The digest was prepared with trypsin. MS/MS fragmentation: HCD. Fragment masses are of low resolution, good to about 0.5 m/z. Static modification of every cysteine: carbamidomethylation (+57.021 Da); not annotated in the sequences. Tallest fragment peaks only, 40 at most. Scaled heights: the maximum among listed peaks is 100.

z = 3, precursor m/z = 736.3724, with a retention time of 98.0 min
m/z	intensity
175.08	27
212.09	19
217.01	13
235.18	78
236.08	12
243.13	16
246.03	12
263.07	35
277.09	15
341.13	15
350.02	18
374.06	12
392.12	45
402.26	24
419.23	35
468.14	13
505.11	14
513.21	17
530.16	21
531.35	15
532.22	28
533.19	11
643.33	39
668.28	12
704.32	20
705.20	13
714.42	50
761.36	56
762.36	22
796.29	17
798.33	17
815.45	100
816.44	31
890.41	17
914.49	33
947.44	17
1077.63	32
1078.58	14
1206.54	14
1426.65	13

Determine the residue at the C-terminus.
It is arginine (R).

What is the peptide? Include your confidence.
DFELYLGYEYVTALQNLR, confident

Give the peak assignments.
175.08 (y1) | 402.26 (y3) | 643.33 (y5) | 714.42 (y6) | 815.45 (y7) | 914.49 (y8) | 1077.63 (y9) | 1206.54 (y10) | 1426.65 (y12) | 263.07 (b2) | 392.12 (b3) | 505.11 (b4) | 668.28 (b5) | 513.21 (y4-NH3) | 798.33 (y7-NH3) | 761.36 (y13-H2O^2) | 246.03 (b2-NH3) | 374.06 (b3-H2O) | 235.18 (a2) | 816.44 (y7 isotope) | 1078.58 (y9 isotope)

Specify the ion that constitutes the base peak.
The ion y7 gives the peak at m/z 815.45; it corresponds to the last 7 residues (TALQNLR), charge 1+.